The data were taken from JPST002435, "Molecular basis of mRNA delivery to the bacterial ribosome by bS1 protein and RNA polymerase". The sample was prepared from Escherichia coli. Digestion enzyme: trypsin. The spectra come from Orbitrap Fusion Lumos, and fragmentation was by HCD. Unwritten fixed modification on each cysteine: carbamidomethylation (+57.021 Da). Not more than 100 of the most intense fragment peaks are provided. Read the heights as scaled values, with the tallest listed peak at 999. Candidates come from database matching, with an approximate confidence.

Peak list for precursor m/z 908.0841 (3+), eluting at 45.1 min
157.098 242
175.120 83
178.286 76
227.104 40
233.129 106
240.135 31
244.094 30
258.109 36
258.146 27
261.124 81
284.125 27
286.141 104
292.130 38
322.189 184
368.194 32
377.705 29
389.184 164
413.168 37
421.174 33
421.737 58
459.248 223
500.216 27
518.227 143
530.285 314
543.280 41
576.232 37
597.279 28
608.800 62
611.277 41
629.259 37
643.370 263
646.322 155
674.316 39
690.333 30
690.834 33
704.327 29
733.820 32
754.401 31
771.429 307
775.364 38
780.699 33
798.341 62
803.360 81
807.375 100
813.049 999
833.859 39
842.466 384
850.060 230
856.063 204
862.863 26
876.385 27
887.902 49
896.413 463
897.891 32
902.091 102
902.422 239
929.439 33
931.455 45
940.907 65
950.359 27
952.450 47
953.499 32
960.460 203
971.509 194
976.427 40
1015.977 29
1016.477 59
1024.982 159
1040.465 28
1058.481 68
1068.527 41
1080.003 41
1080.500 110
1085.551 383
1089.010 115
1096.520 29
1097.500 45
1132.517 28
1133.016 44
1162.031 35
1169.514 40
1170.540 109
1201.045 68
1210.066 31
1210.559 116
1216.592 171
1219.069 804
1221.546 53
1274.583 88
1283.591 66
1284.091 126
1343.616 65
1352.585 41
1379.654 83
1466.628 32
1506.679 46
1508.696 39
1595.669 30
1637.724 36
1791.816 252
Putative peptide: GVEPYQEKPGEEYMNEAQLAHFR
Posterior probability: 90%
PTMs: none | Calculated monoisotopic mass: 2721.2493 Da | Mass error: -6.9 ppm | Bond coverage: 19 of 22 | From protein: RNA polymerase-binding transcription factor DksA (dksA, P0ABS3) | Location: 19-41 | Organism: Escherichia coli | Observed mass: 2721.230 Da | Cleavage: one end was not made by the enzyme | Order not shown by the fragments: G1-V2, P9-E11
Fragment assignments: 175.12 (y1), 322.19 (y2), 459.25 (y3), 530.29 (y4), 643.37 (y5), 771.43 (y6), 842.47 (y7), 421.74 (y7 2+), 971.51 (y8), 1085.55 (y9), 543.28 (y9 2+), 1216.59 (y10), 608.80 (y10 2+), 1379.65 (y11), 690.33 (y11 2+), 1508.70 (y12), 1791.82 (y15), 896.41 (y15 2+), 960.46 (y16 2+), 1024.98 (y17 2+), 1089.01 (y18 2+), 1170.54 (y19 2+), 1219.07 (y20 2+), 813.05 (y20 3+), 1283.59 (y21 2+), 856.06 (y21 3+), 157.10 (b2), 286.14 (b3), 674.32 (b6), 803.36 (b7), 931.46 (b8), 1343.62 (b12), 1506.68 (b13), 1637.72 (b14), 876.39 (b15 2+), 940.91 (b16 2+), 976.43 (b17 2+), 1132.52 (b20 2+), 1201.05 (b21 2+), 1274.58 (b22 2+), 754.40 (y6-NH3), 377.71 (y6-NH3 2+), 953.50 (y8-H2O), 1068.53 (y9-NH3), 887.90 (y15-NH3 2+), 1015.98 (y17-H2O 2+), 1016.48 (y17-NH3 2+), 1080.00 (y18-H2O 2+), 1080.50 (y18-NH3 2+), 1162.03 (y19-NH3 2+), 1210.07 (y20-H2O 2+), 1210.56 (y20-NH3 2+), 258.15 (a3), 646.32 (a6), 775.36 (a7), 902.09 (parent-H2O 3+), 902.42 (parent-NH3 3+), 227.10 (int. EP), 233.13 (int. PY-CO), 244.09 (int. NE), 258.11 (int. QE), 261.12 (int. PY), 284.13 (int. PGE), 292.13 (int. YQ), 389.18 (int. PYQ), 413.17 (int. PGEE), 421.17 (int. YQE), 518.23 (int. EPYQ), 576.23 (int. PGEEY), 690.83 (y11 2+ isotope), 1133.02 (b20 2+ isotope), 1284.09 (y21 2+ isotope)